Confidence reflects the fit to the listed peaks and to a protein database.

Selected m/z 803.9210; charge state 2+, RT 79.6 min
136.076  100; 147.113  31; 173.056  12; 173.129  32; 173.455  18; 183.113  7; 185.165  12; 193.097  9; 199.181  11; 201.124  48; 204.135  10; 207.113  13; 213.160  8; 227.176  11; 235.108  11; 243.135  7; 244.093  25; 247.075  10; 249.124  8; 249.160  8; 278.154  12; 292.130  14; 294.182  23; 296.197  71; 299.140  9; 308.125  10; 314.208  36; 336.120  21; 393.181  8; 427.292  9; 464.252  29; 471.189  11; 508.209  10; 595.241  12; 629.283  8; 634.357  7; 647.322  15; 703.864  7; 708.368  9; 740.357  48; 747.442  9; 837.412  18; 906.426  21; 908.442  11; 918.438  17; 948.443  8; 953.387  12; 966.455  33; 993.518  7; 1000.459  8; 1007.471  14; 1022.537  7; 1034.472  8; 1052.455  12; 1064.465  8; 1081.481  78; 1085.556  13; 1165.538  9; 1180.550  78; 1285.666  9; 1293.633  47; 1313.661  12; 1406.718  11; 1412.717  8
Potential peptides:
1. LSILVDEEREEFK [0.99]
Mass error: +1.5 ppm
Intensity explained: 51%
Residues whose order the peaks leave open: L1-S2, R9-E11
Fragment assignments:
  147.113 y1
  173.129 a2
  183.113 b2-H2O
  185.165 internal LV-CO
  199.181 internal IL-CO
  201.124 b2
  213.160 internal LV
  227.176 internal IL
  294.182 y2
  296.197 b3-H2O
  314.208 b3
  427.292 b4
  647.322 y10++
  703.864 y11++
  708.368 y5
  837.412 y6
  948.443 y7-H2O
  966.455 y7
  1081.481 y8
  1180.550 y9
  1285.666 a11
  1293.633 y10
  1313.661 b11
  1406.718 y11

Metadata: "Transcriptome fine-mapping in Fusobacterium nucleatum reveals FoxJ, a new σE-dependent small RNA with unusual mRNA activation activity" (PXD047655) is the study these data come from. Sample origin: Fusobacterium nucleatum subsp. nucleatum ATCC 23726. Proteins were cut into peptides with trypsin. For these measurements the instrument was Orbitrap Fusion and fragmentation was done by HCD.